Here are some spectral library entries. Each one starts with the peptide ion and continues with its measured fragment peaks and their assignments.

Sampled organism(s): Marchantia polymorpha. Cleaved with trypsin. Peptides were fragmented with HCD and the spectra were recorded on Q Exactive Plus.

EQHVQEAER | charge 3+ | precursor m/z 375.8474
{101.071, 24%} = imm. Q;{102.055, 57%} = a1;{110.072, 50%} = imm. H;{112.087, 9%} = imm. R-NH3;{116.071, 8%};{129.066, 15%};{129.102, 53%};{130.050, 8%};{130.086, 27%};{147.113, 78%}
{155.082, 8%};{157.134, 9%};{158.092, 14%} = y1-NH3;{175.119, 100%} = y1;{195.076, 13%};{201.123, 13%};{209.140, 6%};{212.103, 9%};{221.104, 8%};{224.619, 23%}
{226.119, 9%};{229.118, 8%};{240.098, 6%} = b2-H2O;{241.082, 15%} = b2-NH3;{249.098, 19%};{260.197, 14%};{262.140, 19%};{269.124, 8%};{280.134, 6%};{286.151, 18%} = y2-H2O
{287.135, 6%} = y2-NH3;{288.648, 6%};{290.126, 10%};{299.134, 8%};{304.161, 70%} = y2;{327.137, 13%};{331.205, 7%};{332.134, 10%};{335.650, 7%};{340.160, 6%}
{349.162, 18%};{352.490, 9%};{358.209, 43%};{359.193, 48%};{360.129, 22%};{395.165, 12%} = b3;{431.203, 16%};{434.717, 8%} = y7++;{448.230, 27%};{459.197, 7%}
{472.714, 11%};{476.225, 45%} = b4-H2O;{486.231, 30%} = y4-H2O;{489.741, 9%} = y8-H2O++;{493.252, 30%} = internal QHVQ;{494.247, 7%};{504.241, 56%} = y4;{565.240, 10%};{597.263, 36%};{604.283, 18%} = b5-H2O
{615.272, 18%} = y5-NH3;{632.299, 12%} = y5;{636.272, 9%};{731.368, 8%} = y6
Probability correct: 0.99

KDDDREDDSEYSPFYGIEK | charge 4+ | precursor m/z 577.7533
{101.071, 3%};{102.055, 8%} = imm. E;{107.049, 4%};{119.049, 6%};{120.081, 7%} = imm. F;{129.102, 14%} = y1-H2O;{130.086, 5%} = y1-NH3;{136.076, 100%} = imm. Y;{143.118, 4%} = internal GI-CO;{147.113, 9%} = y1
{171.113, 3%} = internal GI;{193.097, 10%} = internal YG-CO;{207.113, 6%};{217.082, 4%} = internal SE;{217.133, 14%} = internal PF-CO;{221.091, 10%} = internal YG;{240.134, 2%};{245.128, 9%} = internal PF;{251.102, 3%} = internal YS;{258.145, 9%} = y2-H2O
{276.156, 7%} = y2;{292.129, 8%};{368.160, 4%} = internal FYG;{389.240, 2%} = y3;{427.225, 48%} = y7++;{446.261, 17%} = y4;{452.249, 3%};{463.219, 3%} = internal YGIE;{465.212, 8%} = internal PFYG;{486.189, 2%} = b8-H2O++
{495.193, 7%} = b8++;{497.196, 3%};{502.868, 3%};{503.206, 3%};{529.704, 5%} = b9-H2O++;{538.710, 8%} = b9++;{550.301, 3%};{580.726, 4%};{589.234, 9%};{594.226, 14%} = b10-H2O++
{603.230, 57%} = b10++;{609.324, 30%} = y5;{639.299, 4%};{662.255, 3%};{666.750, 2%};{670.763, 14%};{675.755, 5%} = b11-H2O++;{684.762, 24%} = b11++;{707.335, 3%} = internal PFYGIE;{710.270, 3%}
{719.272, 13%} = b12-H2O++;{728.276, 18%} = b12++;{752.382, 10%};{756.392, 20%} = y6;{791.367, 7%};{793.442, 3%};{853.444, 34%} = y7;{856.462, 3%};{865.466, 5%};{936.509, 5%}
{940.478, 4%} = y8;{989.378, 4%} = b8;{1077.371, 4%};{1205.452, 8%} = b10
Probability correct: 0.99